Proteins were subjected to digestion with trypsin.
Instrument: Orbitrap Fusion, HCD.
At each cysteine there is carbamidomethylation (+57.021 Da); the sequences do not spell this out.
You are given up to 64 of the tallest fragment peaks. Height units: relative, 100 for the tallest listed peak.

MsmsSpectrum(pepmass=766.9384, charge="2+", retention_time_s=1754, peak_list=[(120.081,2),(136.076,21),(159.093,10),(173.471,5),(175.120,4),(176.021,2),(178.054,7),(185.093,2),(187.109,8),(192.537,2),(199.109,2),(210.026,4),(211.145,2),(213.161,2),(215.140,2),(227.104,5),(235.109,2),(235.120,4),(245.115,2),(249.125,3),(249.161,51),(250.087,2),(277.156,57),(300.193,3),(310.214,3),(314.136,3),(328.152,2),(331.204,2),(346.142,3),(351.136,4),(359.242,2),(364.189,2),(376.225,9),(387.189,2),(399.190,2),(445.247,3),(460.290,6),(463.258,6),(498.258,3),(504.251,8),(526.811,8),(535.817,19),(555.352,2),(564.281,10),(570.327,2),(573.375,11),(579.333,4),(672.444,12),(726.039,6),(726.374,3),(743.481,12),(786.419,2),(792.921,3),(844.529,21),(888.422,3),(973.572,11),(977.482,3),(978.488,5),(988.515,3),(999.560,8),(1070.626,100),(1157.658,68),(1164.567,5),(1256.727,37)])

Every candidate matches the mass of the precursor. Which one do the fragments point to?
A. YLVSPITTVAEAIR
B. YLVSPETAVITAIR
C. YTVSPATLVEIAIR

Candidate B, YLVSPETAVITAIR. Per candidate, the matched b and y ions number 11 for A, 16 for B and 3 for C.

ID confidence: 0.99
Matched peaks:
175.120 y1
359.242 y3
460.290 y4
573.375 y5
672.444 y6
743.481 y7
844.529 y8
973.572 y9
1070.626 y10
535.817 y10^2
1157.658 y11
579.333 y11^2
1256.727 y12
277.156 b2
376.225 b3
463.258 b4
526.811 y10-H2O^2
570.327 y11-H2O^2
445.247 b4-H2O
249.161 a2
185.093 int SP
187.109 int VS
199.109 int PE-CO
213.161 int LV
215.140 int IT
227.104 int PE
300.193 int LVS
314.136 int SPE
328.152 int PET
399.190 int PETA
498.258 int PETAV
136.076 immonium Y